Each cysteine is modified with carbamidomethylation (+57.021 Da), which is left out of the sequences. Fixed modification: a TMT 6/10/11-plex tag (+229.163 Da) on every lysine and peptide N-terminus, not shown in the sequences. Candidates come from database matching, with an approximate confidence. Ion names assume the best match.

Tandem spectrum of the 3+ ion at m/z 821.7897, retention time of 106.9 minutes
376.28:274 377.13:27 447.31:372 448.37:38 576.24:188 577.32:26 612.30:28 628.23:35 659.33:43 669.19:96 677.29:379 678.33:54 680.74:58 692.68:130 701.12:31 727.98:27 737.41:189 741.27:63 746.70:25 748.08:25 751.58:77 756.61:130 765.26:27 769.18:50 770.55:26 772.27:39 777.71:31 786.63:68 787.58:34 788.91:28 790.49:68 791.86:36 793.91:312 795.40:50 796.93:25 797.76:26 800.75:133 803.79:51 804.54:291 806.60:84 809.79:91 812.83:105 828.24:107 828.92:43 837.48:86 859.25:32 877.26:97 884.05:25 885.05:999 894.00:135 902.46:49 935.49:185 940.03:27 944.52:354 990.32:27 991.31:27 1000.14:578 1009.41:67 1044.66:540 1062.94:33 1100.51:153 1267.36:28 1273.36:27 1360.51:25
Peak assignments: 376.28 y1+ +K, 447.31 y2+ +A, 576.24 y3+ +E, 677.29 y4+ +T, 790.49 y5+ +I, 877.26 y6+ +S, 669.19 b4+, 1360.51 b10+, 680.74 b10++, 737.41 b11++ +L, 793.91 b12++ +L, 837.48 b13++ +S, 894.00 b14++ +I, 944.52 b15++ +T, 1044.66 b17++ +EA, 659.33 y4-H2O+, 1100.51 b8-NH3+, 828.24 b13-H2O++, 885.05 b14-H2O++, 935.49 b15-H2O++, 1000.14 b16-H2O++, 377.13 y1+ M+1, 448.37 y2+ M+1, 577.32 y3+ M+1, 678.33 y4+ M+1
Possible identities:
  NDPISPYTGWLLSITEAK, probability 99%
Monoisotopic mass: 2462.3463 Da | Precursor mass error: +0.4 ppm | Backbone bonds with an ion: 9 of 17 | Stretches of unproven order: N1-I4, S5-W10

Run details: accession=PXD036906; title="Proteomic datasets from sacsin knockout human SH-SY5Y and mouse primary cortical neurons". organism=Mus musculus. Proteins were cut into peptides with trypsin. Method used for fragmentation: CID. Fragment masses are of low resolution, good to about 0.5 m/z.